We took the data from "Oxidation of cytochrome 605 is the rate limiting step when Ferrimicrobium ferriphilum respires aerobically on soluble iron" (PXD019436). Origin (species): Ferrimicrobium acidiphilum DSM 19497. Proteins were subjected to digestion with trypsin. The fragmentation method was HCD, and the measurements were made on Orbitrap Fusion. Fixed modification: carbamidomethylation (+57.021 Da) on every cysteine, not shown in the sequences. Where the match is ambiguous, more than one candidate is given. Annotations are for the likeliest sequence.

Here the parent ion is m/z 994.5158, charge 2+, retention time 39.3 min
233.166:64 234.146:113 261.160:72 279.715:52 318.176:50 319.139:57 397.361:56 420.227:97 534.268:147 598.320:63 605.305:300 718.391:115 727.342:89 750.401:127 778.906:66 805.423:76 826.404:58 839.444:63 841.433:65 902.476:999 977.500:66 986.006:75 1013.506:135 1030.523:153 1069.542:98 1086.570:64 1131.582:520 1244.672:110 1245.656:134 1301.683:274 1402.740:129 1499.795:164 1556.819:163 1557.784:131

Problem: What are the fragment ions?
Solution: 233.166 is a2, 234.146 is y2, 261.160 is b2, 318.176 is b3, 319.139 is int FGN, 420.227 is y3, 534.268 is y4, 598.320 is int PTGLTQ, 605.305 is y5, 718.391 is y6, 727.342 is b8-NH3, 750.401 is y14++, 778.906 is y15++, 805.423 is y7, 839.444 is b9-H2O, 902.476 is y8, 986.006 is precursor-NH3++, 1013.506 is y9-NH3, 1030.523 is y9, 1069.542 is b11-NH3, 1086.570 is b11, 1131.582 is y10, 1244.672 is y11, 1301.683 is y12, 1402.740 is y13, 1499.795 is y14, 1556.819 is y15

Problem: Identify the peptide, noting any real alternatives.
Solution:
#1 LFGNGPTGLTQPSIANWSK (99%)

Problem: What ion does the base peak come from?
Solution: It is y8 at m/z 902.476: the last 8 residues (PSIANWSK), charge 1+.

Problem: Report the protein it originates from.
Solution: N,N-dimethylformamidase beta subunit-like C-terminal domain-containing protein (FEAC_25180, A0A0D8FRJ6), residues 521 to 539.

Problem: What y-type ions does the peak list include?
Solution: y2, y3, y4, y5, y6, y7, y8, y9, y10, y11, y12, y13, y14 and y15.